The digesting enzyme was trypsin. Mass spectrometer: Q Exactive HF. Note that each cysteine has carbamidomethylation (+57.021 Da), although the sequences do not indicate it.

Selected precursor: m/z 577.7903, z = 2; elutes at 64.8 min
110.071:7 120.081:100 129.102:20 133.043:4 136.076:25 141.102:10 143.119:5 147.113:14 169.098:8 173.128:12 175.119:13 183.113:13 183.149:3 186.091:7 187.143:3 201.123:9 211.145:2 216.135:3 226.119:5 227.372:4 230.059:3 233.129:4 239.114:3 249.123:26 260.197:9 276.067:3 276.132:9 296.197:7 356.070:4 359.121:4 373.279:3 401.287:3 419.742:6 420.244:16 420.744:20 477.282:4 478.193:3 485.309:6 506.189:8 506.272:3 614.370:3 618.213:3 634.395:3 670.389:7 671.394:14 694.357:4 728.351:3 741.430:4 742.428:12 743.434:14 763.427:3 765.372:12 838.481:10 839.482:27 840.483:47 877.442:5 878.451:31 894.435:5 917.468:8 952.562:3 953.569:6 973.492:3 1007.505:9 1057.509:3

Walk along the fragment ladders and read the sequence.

Since the precursor at m/z 577.7903 has charge 2+, its neutral mass is 1153.566 Da.

y series, reading in from the C-terminus, initial value water plus a proton (19.018):
y1 147.113: +128.095 = K
y2 260.197: +113.084 = L/I
y3 373.279: +113.082 = L/I
y5 634.395: +261.116 = a gap, perhaps F + N
y6 763.427: +129.032 = E
y7 878.451: +115.024 = D
y8 1007.505: +129.054 = E
Last y ion to whole peptide (MH+): 147.07 = F

Together the steps give FEDE[261.116]LLK, with each open stretch written as its mass. L = Leu or Ile.

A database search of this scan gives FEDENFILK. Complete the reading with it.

261.116 = NF (calculated 261.111)
The whole peptide comes to 1153.566 Da, against 1153.566 measured.

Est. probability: 99%
Fragment annotation: 120.08 is immonium F, 129.10 is y1-H2O, 147.11 is y1, 249.12 is a2, 260.20 is y2, 359.12 is int DEN, 373.28 is y3, 506.19 is int DENF, 618.21 is b5-NH3, 634.40 is y5, 763.43 is y6, 878.45 is y7, 1007.51 is y8
Further peaks fit a co-eluting peptide: VTLPAGPDILR/2 at m/z 576.34, with 175.12 is y1, 201.12 is b2, 401.29 is y3, 670.39 is y6, 741.43 is y7, 838.48 is y8